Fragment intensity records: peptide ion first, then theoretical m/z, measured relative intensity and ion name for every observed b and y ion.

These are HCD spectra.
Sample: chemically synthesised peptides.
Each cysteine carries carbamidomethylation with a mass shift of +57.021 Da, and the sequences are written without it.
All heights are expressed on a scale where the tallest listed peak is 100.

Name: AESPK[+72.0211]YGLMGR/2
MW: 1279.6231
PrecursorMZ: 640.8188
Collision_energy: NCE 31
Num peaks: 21
175.119 31 y1
201.087 57 b2
232.140 13 y2
267.147 1 y5 2+
288.119 15 b3
363.181 6 y3
385.172 2 b4
448.737 6 y7 2+
476.265 6 y4
497.263 100 y8 2+
525.252 1 b9 2+
533.286 35 y5
540.779 25 y9 2+
585.288 2 b5
696.350 62 y6
748.351 1 b6
805.373 1 b7
896.466 21 y7
918.457 1 b8
993.519 40 y8
1080.551 30 y9

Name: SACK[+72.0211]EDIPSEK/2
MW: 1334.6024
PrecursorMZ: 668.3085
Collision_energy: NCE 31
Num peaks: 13
147.113 38 y1
159.076 14 b2
276.155 16 y2
287.166 1 y5 2+
319.107 1 b3
324.637 12 b5 2+
363.187 8 y3
460.240 100 y4
573.324 18 y5
688.351 12 y6
817.394 28 y7
973.430 2 b8
1017.510 11 y8

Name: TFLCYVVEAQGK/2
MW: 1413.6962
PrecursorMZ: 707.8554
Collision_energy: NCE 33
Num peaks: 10
147.113 46 y1
204.134 100 y2
249.123 12 b2
316.174 4 y6 2+
332.193 28 y3
362.207 8 b3
403.230 46 y4
522.238 7 b4
631.341 14 y6
657.332 8 y11 2+

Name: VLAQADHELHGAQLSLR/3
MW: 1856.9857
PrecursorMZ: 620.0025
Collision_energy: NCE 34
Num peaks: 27
175.119 45 y1
213.160 56 b2
284.197 8 b3
288.203 51 y2
375.235 10 y3
441.251 10 y8 2+
488.319 9 y4
497.793 5 y9 2+
562.315 5 y10 2+
598.320 7 b6
616.378 13 y5
630.844 48 y11 2+
687.415 13 y6
688.357 16 y12 2+
723.876 47 y13 2+
744.436 82 y7
787.905 12 y14 2+
823.424 100 y15 2+
864.421 6 b8
879.966 11 y16 2+
881.495 65 y8
977.505 4 b9
994.579 40 y9
1123.622 28 y10
1260.681 9 y11
1375.708 7 y12
1446.745 6 y13

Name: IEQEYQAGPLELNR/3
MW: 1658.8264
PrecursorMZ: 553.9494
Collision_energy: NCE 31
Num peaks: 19
175.119 100 y1
243.134 54 b2
289.162 21 y2
371.216 49 y6 2+
399.727 7 y7 2+
402.246 20 y3
500.235 11 b4
531.289 55 y4
644.373 29 y5
663.298 25 b5
741.425 43 y6
773.878 2 y13 2+
791.357 18 b6
798.447 25 y7
862.394 7 b7
869.484 15 y8
919.416 11 b8
997.543 1 y9
1129.552 3 b10

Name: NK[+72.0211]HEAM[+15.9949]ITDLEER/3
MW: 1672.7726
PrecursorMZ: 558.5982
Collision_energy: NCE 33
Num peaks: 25
175.119 19 y1
291.138 4 b4 2+
304.162 34 y2
315.166 11 b2
326.656 21 b5 2+
381.685 1 y6 2+
400.174 29 b6 2+
433.204 26 y3
452.225 8 b3
456.716 2 b7 2+
507.240 6 b8 2+
546.288 59 y4
564.753 1 b9 2+
581.268 12 b4
652.305 37 b5
661.315 100 y5
680.314 2 y11 2+
762.363 97 y6
780.372 1 y12 2+
799.340 53 b6
875.447 24 y7
912.424 7 b7
1022.482 1 y8
1093.519 2 y9
1128.499 3 b9

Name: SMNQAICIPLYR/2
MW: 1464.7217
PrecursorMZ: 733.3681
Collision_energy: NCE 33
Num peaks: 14
175.119 46 y1
219.080 16 b2
333.123 7 b3
338.182 5 y2
451.266 5 y3
461.181 7 b4
532.218 14 b5
548.319 68 y4
661.403 15 y5
821.434 100 y6
934.518 94 y7
1005.555 74 y8
1133.614 20 y9
1247.656 18 y10

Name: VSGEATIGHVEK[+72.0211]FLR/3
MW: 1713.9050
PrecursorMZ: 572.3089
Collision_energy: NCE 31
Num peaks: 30
175.119 45 y1
187.108 60 b2
288.203 14 y2
373.172 9 b4
382.719 6 y5 2+
426.714 5 b9 2+
432.253 2 y6 2+
435.271 14 y3
500.782 24 y7 2+
529.293 52 y8 2+
545.257 1 b6
585.835 19 y9 2+
635.388 12 y4
636.359 50 y10 2+
658.341 1 b7
671.878 51 y11 2+
714.362 3 b13 2+
715.362 1 b8
736.399 6 y12 2+
764.430 23 y5
764.910 52 y13 2+
770.904 1 b14 2+
808.426 100 y14 2+
852.421 4 b9
863.499 38 y6
951.489 2 b10
1000.557 23 y7
1057.579 80 y8
1170.663 21 y9
1271.711 6 y10

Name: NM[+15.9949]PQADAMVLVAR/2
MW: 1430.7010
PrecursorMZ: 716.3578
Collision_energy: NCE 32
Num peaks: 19
175.119 21 y1
246.156 7 y2
262.086 53 b2
345.224 5 y3
458.309 7 y4
557.377 6 y5
558.234 3 b5
585.819 51 y11 2+
659.336 2 y12 2+
673.261 1 b6
688.417 9 y6
759.455 20 y7
874.482 21 y8
945.519 48 y9
974.407 1 b9
1073.577 7 y10
1087.491 1 b10
1170.630 100 y11
1186.559 1 b11

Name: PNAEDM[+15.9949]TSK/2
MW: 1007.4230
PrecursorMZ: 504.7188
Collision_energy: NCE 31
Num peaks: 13
147.113 26 y1
212.103 100 b2
234.145 19 y2
283.140 22 b3
335.193 19 y3
363.652 6 y6 2+
482.228 13 y4
527.210 14 b5
597.255 38 y5
726.297 28 y6
775.293 2 b7
797.335 69 y7
911.378 86 y8

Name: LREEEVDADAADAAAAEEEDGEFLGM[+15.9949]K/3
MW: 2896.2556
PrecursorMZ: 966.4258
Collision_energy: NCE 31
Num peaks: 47
147.113 39 y1
176.088 2 y3 2+
270.192 3 b2
294.148 11 y2
351.170 81 y3
436.211 5 b7 2+
464.254 56 y4
471.730 9 b8 2+
521.232 2 y9 2+
528.278 1 b4
529.243 100 b9 2+
564.762 52 b10 2+
585.753 1 y10 2+
600.281 18 b11 2+
611.322 29 y5
657.320 21 b5
657.794 73 b12 2+
685.793 1 y12 2+
693.313 67 b13 2+
721.311 18 y13 2+
728.831 22 b14 2+
740.365 12 y6
756.389 69 b6
764.350 5 b15 2+
797.386 20 y7
864.390 2 b17 2+
871.416 42 b7
912.413 45 y8
942.453 31 b8
978.412 2 y19 2+
1013.931 3 y20 2+
1041.456 44 y9
1057.480 47 b9
1079.456 2 b21 2+
1128.517 21 b10
1170.498 31 y10
1199.554 17 b11
1217.512 8 b23 2+
1299.541 14 y11
1314.581 9 b12
1370.578 8 y12
1385.618 13 b13
1441.615 15 y13
1456.655 18 b14
1512.652 11 y14
1527.692 8 b15
1583.689 5 y15

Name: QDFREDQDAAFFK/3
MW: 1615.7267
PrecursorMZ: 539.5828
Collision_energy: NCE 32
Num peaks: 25
147.113 100 y1
221.128 7 y3 2+
244.093 14 b2
292.166 3 y5 2+
294.181 61 y2
349.679 1 y6 2+
391.161 3 b3
441.250 36 y3
471.222 1 y8 2+
512.287 37 y4
547.262 1 b4
553.231 4 b9 2+
583.324 39 y5
588.749 2 b10 2+
662.284 2 b11 2+
676.305 6 b5
687.328 14 y11 2+
698.351 29 y6
744.841 8 y12 2+
791.332 37 b6
826.409 3 y7
919.390 5 b7
941.436 9 y8
1070.479 2 y9
1176.492 2 b10